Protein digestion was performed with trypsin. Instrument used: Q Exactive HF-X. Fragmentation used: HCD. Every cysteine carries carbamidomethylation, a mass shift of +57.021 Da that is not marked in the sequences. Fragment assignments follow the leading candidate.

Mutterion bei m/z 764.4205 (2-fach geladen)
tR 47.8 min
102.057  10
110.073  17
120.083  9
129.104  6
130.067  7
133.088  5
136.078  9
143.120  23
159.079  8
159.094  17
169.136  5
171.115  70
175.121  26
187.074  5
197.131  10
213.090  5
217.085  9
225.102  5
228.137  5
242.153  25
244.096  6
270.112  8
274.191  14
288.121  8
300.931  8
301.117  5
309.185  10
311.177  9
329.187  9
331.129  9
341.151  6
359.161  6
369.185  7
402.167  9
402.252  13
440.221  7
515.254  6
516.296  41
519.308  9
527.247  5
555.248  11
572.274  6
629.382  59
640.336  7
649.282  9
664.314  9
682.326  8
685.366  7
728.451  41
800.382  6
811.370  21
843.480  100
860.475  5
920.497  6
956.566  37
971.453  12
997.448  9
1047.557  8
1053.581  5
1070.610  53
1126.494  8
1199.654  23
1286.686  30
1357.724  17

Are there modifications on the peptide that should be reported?
No, none.

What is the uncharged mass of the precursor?
The m/z less the proton mass (1.00728), all multiplied by 2, is 1526.826 Da.

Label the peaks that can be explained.
175.121 y1+, 274.191 y2+, 402.252 y3+, 516.296 y4+, 629.382 y5+, 728.451 y6+, 843.480 y7+, 956.566 y8+, 1070.610 y9+, 1199.654 y10+, 1286.686 y11+, 1357.724 y12+, 171.115 b2+, 242.153 b3+, 329.187 b4+, 572.274 b6+, 685.366 b7+, 1053.581 y9-NH3+, 311.177 b4-H2O+, 440.221 b5-H2O+, 555.248 b6-NH3+, 143.120 a2+, 159.079 int(AS), 217.085 int(SE), 228.137 int(NL), 244.096 int(EN), 270.112 int(ASE-H2O), 288.121 int(ASE), 331.129 int(SEN), 359.161 int(AASE), 402.167 int(ASEN), 102.057 imm. E

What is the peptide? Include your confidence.
VAASENLDVLNQVR
Posterior probability: 99%

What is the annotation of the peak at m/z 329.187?
Ion b4+ is the peak at m/z 329.187: the first 4 residues (VAAS), charge 1+.

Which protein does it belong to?
Phenylalanine--tRNA ligase alpha subunit (pheS, A0AAW8RBE6, Carnobacterium divergens), residues 18 to 31.

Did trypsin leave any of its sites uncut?
No site was missed.

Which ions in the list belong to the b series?
b2, b3, b4, b6 and b7.